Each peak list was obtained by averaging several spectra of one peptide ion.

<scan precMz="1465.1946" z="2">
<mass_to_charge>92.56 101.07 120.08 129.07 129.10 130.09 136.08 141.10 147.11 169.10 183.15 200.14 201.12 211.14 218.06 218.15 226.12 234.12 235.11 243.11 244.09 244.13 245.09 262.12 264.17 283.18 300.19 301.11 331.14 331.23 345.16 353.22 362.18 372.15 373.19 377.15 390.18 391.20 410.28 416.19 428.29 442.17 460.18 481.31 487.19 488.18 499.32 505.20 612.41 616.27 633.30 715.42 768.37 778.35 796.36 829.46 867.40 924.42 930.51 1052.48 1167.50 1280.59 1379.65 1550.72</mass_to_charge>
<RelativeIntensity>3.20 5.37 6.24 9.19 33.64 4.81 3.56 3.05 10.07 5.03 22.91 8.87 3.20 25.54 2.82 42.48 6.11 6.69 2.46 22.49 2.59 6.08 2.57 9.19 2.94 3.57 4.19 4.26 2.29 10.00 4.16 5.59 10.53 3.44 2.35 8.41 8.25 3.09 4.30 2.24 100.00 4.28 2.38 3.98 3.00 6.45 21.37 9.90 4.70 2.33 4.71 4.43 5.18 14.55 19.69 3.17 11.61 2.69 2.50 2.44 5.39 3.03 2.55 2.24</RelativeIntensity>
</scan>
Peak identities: {"147.11": "y1", "218.15": "y2", "331.23": "y3", "428.29": "y4", "499.32": "y5", "612.41": "y6", "715.42": "y7", "829.46": "y8", "930.51": "y9", "1550.72": "y15", "129.07": "b2", "243.11": "b3", "390.18": "b4", "505.20": "b5", "633.30": "b6", "796.36": "b7", "867.40": "b8", "924.42": "b9", "1052.48": "b10", "1167.50": "b11", "1280.59": "b12", "1379.65": "b13", "129.10": "y1-H2O", "130.09": "y1-NH3", "200.14": "y2-H2O", "201.12": "y2-NH3", "410.28": "y4-H2O", "487.19": "b5-H2O", "488.18": "b5-NH3", "616.27": "b6-NH3", "778.35": "b7-H2O", "101.07": "a2", "362.18": "a4", "768.37": "a7", "141.10": "internal AP-CO", "169.10": "internal AP", "183.15": "internal PL-CO", "211.14": "internal PL", "218.06": "internal NC", "234.12": "internal NF-CO", "235.11": "internal YA", "244.09": "internal QD", "244.13": "internal DK", "262.12": "internal NF", "300.19": "internal IVS", "301.11": "internal GQD", "331.14": "internal NCL", "353.22": "internal APLA", "372.15": "internal AGQD", "377.15": "internal NFD", "391.20": "internal FDK", "120.08": "immonium F", "136.08": "immonium Y"}
Ranking:
- GANFDKYAGQDIVSNASC[Carbamidomethyl]TTNCLAPLAK	confident
Intensity explained: 93% | Taxon: Escherichia coli

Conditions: Biological source: Escherichia coli. Fragmented using HCD.